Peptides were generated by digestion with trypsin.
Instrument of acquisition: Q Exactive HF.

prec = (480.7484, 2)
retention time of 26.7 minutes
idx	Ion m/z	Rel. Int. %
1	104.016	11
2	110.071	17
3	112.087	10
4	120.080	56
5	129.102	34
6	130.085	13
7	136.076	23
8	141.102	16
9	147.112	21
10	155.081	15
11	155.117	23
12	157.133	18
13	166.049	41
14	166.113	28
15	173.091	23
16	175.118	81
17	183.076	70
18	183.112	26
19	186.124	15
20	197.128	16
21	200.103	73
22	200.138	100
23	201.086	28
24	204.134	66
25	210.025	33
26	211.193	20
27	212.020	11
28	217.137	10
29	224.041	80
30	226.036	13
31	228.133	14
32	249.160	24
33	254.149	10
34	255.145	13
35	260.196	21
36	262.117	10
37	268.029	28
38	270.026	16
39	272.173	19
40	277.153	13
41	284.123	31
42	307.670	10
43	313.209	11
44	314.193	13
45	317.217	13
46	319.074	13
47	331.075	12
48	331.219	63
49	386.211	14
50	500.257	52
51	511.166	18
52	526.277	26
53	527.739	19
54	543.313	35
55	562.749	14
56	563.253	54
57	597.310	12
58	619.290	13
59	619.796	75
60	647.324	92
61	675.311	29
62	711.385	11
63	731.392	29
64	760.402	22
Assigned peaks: 112.09: immonium R-NH3, 120.08: immonium F, 173.09: a2, 175.12: y1, 183.08: b2-H2O, 201.09: b2, 255.15: y2-NH3, 272.17: y2, 386.21: y3, 500.26: y4, 647.32: y5, 760.40: y6
Candidates: {"EAIFNNPR": 0.99}
Elemental formula: C42H65N13O13; Precursor mass error: -0.2 ppm; Cleavages seen: 6 of 7; Order taken from the database: E1-A2